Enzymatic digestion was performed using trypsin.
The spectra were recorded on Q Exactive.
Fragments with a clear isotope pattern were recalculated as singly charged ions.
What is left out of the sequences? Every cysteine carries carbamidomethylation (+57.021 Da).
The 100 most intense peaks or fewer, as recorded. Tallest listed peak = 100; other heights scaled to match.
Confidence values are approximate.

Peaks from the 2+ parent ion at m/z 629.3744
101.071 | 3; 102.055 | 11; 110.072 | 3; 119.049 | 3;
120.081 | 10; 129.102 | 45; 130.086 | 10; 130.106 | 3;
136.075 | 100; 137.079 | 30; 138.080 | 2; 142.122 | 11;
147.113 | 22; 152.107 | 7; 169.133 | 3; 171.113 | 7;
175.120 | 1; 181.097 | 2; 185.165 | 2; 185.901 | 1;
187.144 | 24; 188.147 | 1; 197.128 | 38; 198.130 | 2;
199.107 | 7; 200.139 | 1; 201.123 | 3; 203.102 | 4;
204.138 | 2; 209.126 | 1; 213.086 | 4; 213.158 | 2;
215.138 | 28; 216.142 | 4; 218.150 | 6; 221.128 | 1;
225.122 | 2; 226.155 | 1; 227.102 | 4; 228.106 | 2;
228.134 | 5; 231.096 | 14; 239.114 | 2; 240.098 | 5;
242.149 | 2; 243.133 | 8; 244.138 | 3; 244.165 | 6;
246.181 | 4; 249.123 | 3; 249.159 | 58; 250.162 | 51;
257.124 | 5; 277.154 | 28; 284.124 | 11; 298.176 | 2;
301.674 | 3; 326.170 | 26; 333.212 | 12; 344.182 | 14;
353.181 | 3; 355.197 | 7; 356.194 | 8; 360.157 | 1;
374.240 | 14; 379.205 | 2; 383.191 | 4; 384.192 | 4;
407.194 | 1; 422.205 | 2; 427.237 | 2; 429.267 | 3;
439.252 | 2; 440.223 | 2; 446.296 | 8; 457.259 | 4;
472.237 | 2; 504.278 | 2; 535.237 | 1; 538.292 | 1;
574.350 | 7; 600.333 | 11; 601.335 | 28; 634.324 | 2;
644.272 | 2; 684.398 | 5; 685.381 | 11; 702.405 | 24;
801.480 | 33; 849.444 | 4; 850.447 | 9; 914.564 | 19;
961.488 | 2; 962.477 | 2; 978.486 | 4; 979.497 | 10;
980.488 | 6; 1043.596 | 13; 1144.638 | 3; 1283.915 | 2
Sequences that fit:
  LTEIVQQLSVK	near certain
Calculated mass: 1256.7340 Da
Precursor error: +0.2 ppm
Backbone bonds with an ion: 10 of 10
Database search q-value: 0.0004
Neutral mass: 1256.734 Da
Fragment ions:
- imm(Q), 101.071
- imm(E), 102.055
- y1-H2O, 129.102
- y1-NH3, 130.086
- y1-H2O iso1, 130.106
- y1, 147.113
- a2, 187.144
- a2 iso1, 188.147
- b2-H2O, 197.128
- b2-H2O iso1, 198.130
- b2, 215.138
- b2 iso1, 216.142
- y2, 246.181
- b3-H2O, 326.170
- y3, 333.212
- b3, 344.182
- int(VQQ), 356.194
- y4-NH3, 429.267
- b4-H2O, 439.252
- y4, 446.296
- b4, 457.259
- y5, 574.350
- b6, 684.398
- y6-NH3, 685.381
- y6, 702.405
- y7, 801.480
- y8, 914.564
- y9, 1043.596
- y10, 1144.638